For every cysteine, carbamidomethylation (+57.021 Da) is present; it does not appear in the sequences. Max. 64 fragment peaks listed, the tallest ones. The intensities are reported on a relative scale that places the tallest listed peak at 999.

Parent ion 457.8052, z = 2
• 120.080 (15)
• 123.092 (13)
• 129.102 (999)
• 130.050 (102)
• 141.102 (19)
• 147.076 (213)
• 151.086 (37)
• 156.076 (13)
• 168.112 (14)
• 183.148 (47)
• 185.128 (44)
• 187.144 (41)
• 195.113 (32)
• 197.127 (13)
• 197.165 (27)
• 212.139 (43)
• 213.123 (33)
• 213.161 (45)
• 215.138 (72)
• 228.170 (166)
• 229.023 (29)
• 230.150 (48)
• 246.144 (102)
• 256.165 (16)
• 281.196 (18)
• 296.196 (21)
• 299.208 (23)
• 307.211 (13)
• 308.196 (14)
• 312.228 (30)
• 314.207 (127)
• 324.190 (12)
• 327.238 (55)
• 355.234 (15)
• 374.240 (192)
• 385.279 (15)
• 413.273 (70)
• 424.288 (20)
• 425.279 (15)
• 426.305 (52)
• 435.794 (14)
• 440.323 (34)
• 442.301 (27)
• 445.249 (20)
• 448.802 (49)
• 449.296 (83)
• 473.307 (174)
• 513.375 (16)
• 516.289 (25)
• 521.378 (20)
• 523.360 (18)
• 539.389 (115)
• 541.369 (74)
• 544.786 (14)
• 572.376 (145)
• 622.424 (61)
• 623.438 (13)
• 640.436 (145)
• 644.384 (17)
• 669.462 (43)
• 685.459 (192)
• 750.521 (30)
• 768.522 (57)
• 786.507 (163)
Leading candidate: KTLVVKVQ
Confidence: near certain, 99%
Alternative assignments: none in contention
Modifications: none
Elemental formula: C42H79N11O11
Mass error: -0.2 ppm
Protein's organism: Homo sapiens
Residues whose order the peaks leave open: none
Fragment assignments:
mz,ion
147.076,y1
685.459,y6
374.240,y3
473.307,y4
228.170,internal-VK
786.507,y7
572.376,y5
314.207,internal-TLV
246.144,y2
130.050,y1-NH3
449.296,parent-NH3^2
541.369,b5
215.138,internal-TL
413.273,internal-TLVV
327.238,internal-VVK
426.305,internal-VVKV
448.802,parent-H2O^2
230.150,b2
213.161,internal-LV
669.462,b6
212.139,b2-H2O
187.144,internal-TL-CO
440.323,internal-LVVK
213.123,b2-NH3
750.521,b7-H2O
312.228,internal-LVV
442.301,b4
296.196,internal-TLV-H2O
424.288,b4-H2O
523.360,b5-H2O
513.375,a5
425.279,b4-NH3
197.127,internal-TL-H2O

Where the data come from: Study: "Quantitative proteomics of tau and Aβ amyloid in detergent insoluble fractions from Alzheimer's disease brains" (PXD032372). The sample was sourced from Homo sapiens. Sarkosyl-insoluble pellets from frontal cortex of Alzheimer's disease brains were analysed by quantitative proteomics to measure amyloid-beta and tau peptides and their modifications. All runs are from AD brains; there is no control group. Recorded for this sample: material: frontal cortex; clinical group: Alzheimer's disease. For digestion, Lys-N was used. Fragmentation by HCD; spectra measured on Orbitrap Eclipse.